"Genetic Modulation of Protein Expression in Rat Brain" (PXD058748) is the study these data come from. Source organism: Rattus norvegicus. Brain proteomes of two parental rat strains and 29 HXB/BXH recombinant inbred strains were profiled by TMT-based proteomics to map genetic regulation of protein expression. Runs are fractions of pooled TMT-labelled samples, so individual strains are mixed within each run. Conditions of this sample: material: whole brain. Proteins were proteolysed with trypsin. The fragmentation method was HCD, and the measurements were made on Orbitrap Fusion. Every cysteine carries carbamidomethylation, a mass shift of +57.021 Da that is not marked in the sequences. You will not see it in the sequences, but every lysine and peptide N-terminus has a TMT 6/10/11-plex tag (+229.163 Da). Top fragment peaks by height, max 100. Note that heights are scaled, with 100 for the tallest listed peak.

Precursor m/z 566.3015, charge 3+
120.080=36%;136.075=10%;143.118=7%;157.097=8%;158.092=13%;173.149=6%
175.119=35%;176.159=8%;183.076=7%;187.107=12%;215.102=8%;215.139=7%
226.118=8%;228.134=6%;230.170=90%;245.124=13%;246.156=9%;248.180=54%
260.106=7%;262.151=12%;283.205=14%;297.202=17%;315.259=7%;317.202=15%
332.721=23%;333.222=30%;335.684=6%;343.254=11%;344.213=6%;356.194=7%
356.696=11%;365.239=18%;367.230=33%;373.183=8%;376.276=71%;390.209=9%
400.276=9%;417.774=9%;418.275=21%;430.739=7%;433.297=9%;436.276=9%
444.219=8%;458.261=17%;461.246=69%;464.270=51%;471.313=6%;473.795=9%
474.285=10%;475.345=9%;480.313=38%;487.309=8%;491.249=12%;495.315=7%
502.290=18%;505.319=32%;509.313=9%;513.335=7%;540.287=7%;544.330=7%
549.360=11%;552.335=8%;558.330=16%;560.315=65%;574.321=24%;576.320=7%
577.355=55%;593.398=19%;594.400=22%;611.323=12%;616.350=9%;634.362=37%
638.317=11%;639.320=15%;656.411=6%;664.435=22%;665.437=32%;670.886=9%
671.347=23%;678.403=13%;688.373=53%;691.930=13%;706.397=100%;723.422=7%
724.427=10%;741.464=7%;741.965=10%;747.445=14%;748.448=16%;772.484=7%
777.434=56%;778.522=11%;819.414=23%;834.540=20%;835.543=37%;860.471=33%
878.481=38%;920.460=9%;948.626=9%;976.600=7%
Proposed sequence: SFLEATMQVAQSR
Confidence in the match: 99%
Also possible: none
Molecular formula: C70[13C]4H122N19[15N]O23S
Calculated monoisotopic mass: 1695.8817 Da
Precursor error: +0.6 ppm
Observed mass: 1695.883 Da
Ions assigned: y1 (175.12), y2 (262.15), y3 (390.21), y4 (461.25), y5 (560.32), y6 (688.37), y7 (819.41), y8 (920.46), b1 (317.20), b2 (464.27), b3 (577.36), b4 (706.40), b5 (777.43), b6 (878.48), y1-NH3 (158.09), y2-NH3 (245.12), y3-NH3 (373.18), y4-NH3 (444.22), y6-NH3 (671.35), y6-H2O 2+ (335.68), b6-H2O (860.47), a2 (436.28), a3 (549.36), a4 (678.40), Imm-F (120.08), whole tag (230.17)